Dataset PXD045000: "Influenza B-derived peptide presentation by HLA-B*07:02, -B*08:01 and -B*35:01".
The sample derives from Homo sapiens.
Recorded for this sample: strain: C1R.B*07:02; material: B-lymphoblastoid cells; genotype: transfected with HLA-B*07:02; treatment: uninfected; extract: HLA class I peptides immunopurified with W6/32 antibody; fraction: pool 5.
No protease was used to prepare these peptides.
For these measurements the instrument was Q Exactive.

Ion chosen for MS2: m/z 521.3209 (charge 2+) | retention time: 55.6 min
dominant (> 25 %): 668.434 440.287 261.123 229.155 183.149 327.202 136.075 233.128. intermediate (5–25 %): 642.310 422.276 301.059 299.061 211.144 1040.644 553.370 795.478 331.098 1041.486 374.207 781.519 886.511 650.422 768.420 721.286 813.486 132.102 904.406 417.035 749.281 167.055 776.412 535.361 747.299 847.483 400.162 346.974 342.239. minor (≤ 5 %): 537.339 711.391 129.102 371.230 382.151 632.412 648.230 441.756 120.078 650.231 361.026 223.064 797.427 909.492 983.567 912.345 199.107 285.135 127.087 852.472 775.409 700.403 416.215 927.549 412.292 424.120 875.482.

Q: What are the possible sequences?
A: YPIPTKLPL
Estimated confidence: 0.99
Runners-up: n/a

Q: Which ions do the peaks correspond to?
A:
mz,ion
132.102,y1
229.155,y2
342.239,y3
668.434,y6
781.519,y7
261.123,b2
374.207,b3
700.403,b6
813.486,b7
211.144,y2-H2O
553.370,y5-H2O
650.422,y6-H2O
795.478,b7-H2O
233.128,a2
199.107,int(PT)
327.202,int(PTK)
440.287,int(IPTK)
537.339,int(PIPTK)
136.075,immonium Y

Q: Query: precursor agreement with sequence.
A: The error is +0.2 ppm relative to the theoretical m/z of 521.3208.